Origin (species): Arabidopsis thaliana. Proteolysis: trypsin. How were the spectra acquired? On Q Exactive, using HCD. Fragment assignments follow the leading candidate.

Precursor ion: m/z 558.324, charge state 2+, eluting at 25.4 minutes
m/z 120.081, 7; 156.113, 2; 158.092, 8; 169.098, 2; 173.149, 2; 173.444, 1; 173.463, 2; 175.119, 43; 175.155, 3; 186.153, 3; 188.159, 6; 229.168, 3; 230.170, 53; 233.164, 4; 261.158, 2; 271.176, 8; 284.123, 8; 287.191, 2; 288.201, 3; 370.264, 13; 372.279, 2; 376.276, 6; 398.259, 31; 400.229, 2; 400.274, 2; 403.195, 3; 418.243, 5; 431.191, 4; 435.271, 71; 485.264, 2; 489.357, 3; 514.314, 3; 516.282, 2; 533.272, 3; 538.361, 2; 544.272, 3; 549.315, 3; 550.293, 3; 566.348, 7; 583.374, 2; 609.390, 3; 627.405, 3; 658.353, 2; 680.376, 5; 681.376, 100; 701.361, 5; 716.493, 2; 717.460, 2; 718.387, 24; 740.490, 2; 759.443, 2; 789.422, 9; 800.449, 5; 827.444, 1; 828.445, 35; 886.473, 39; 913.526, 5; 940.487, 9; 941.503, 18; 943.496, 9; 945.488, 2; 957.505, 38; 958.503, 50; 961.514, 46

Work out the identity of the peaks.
{"y1 +R": 175.119, "y2 +L": 288.201, "y3 +F": 435.271, "y4 +D": 550.293, "y6 +PA": 718.387, "y7 +A": 789.422, "b2 +(tmt)-PA": 398.259, "b4 +PA": 566.348, "b5 +D": 681.376, "b6 +F": 828.445, "y1-NH3": 158.092, "y2-NH3": 271.176, "y3-NH3": 418.243, "y4-NH3": 533.272, "y6-NH3": 701.361, "a2": 370.264, "a6": 800.449, "prec-H2O²⁺": 549.315, "internal AP": 169.098, "internal FL-CO": 233.164, "internal FL": 261.158, "internal PAD": 284.123, "internal PADF": 431.191, "internal PADFL": 544.272, "imm(F)": 120.081, "intact tag": 230.170}

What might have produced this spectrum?
(tmt)-PAPADFLR
P(correct): 0.99
Next best: nothing close

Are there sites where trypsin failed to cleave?
Zero missed sites.